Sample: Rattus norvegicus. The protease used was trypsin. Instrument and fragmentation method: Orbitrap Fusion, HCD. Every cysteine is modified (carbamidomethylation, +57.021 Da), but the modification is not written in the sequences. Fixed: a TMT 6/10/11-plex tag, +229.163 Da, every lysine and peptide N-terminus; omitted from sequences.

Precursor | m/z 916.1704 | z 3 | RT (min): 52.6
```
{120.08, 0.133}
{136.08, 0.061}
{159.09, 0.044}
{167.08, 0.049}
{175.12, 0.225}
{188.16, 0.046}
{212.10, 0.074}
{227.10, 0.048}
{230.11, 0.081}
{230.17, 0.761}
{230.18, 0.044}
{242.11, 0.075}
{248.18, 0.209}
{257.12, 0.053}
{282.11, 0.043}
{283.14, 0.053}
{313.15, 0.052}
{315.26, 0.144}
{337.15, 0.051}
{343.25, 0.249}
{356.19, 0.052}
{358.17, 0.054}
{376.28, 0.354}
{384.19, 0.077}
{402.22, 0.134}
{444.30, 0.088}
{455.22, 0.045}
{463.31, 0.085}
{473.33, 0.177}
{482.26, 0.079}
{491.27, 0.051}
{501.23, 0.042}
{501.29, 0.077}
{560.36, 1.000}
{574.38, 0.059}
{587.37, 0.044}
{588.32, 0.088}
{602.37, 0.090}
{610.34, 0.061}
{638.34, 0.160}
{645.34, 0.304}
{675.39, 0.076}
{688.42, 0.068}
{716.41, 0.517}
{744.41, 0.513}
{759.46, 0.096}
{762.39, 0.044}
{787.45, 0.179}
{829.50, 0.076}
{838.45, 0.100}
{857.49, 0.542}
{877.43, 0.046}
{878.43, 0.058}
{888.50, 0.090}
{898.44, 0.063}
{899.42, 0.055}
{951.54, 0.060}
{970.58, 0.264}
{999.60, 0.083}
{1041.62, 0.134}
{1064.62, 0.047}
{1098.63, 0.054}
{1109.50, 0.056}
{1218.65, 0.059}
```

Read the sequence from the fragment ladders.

Precursor m/z 916.1704 at 3+ works out to 2745.489 Da neutral mass.

The y ladder begins at 19.018 (water plus a proton) and is read from the C-terminus:
y1 376.28: +357.26 = K(+229.16)
y2 463.31: +87.03 = S
y3 560.36: +97.05 = P
y4 675.39: +115.03 = D
y5 838.45: +163.06 = Y
y6 951.54: +113.09 = L/I
y7 1064.62: +113.08 = L/I
From the end of the y ladder to the whole peptide (MH+): 1681.88 = a stretch that the mass alone does not identify

b ladder (N-terminus first), start = proton (1.007):
b2 402.22: +401.21 = tentatively D + G, after taking off the terminal +229.16, order unknown
b3 501.29: +99.07 = V
b4 588.32: +87.03 = S
b5 645.34: +57.02 = G
b6 744.41: +99.07 = V
b7 857.49: +113.08 = L/I
b8 970.58: +113.09 = L/I
b9 1041.62: +71.04 = A
b10 1098.63: +57.01 = G

b 1098.63 plus y 1064.62 differs from the neutral mass plus two protons by 584.25 = a stretch that the mass alone does not identify

The steps fix [401.21]VSGVLLAG[584.25]LLYDPSK, where a mass stands for residues that they leave open. L = Leu or Ile.

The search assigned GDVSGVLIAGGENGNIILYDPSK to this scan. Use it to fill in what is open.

- [TMT6plex]-GD: calculated 401.211, observed 401.21
- GENGNI: calculated 584.255, observed 584.25
Its calculated mass is 2745.495 Da, and the precursor gives 2745.489.

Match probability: 99%
Fragment annotation:
mz,ion
376.28,y1 +K
463.31,y2 +S
560.36,y3 +P
675.39,y4 +D
838.45,y5 +Y
951.54,y6 +L
1064.62,y7 +I
402.22,b2 +GD
501.29,b3 +V
588.32,b4 +S
645.34,b5 +G
744.41,b6 +V
857.49,b7 +L
970.58,b8 +I
1041.62,b9 +A
1098.63,b10 +G
716.41,a6
829.50,a7
136.08,immonium Y
230.17,whole tag